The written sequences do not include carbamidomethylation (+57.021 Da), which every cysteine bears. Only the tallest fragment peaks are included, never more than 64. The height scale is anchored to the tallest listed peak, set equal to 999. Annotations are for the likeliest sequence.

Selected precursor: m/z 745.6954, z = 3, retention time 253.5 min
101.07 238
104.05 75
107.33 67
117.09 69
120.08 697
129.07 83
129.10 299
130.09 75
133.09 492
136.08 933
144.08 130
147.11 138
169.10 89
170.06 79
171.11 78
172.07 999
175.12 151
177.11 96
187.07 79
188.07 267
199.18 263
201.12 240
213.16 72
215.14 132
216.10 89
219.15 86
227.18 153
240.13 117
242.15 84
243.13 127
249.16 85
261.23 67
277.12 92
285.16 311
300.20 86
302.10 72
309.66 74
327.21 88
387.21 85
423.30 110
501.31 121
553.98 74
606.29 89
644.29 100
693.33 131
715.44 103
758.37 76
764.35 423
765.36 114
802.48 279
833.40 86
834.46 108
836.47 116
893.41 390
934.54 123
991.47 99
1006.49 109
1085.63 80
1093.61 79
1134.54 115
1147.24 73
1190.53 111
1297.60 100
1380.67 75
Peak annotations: 101.07 = imm Q, 120.08 = imm F, 129.07 = internal GA, 129.10 = y1-H2O, 130.09 = y1-NH3, 136.08 = imm Y, 144.08 = a1, 147.11 = y1, 172.07 = b1, 201.12 = y2-NH3, 215.14 = internal TI, 242.15 = internal GAL, 243.13 = internal LE, 277.12 = internal FE, 285.16 = b2, 606.29 = y5, 644.29 = b5-H2O, 693.33 = y6, 758.37 = b6-NH3, 764.35 = y7, 893.41 = y8, 1006.49 = y9, 1134.54 = y11, 1297.60 = y12
Top hit: [+43.0058]-QIFETIYYGALEASCDLAK
Match confidence: very high
PTMs: carbamylation on the N-terminus | Calculated mass: 2234.0565 Da | Error: +3.5 ppm | Explained intensity: 57% | Protein: Ribonucleoside-diphosphate reductase large subunit (RRM1, P23921) | Residues: 530-548 | Organism: Homo sapiens | Order not fixed by the main ion series: F3-Y7, G9-A10, C15-A18

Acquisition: The sample was sourced from Homo sapiens. Sample conditions: material: cell line; strain: TOV112DR. Digestion of the proteins employed trypsin. The data were collected using HCD fragmentation.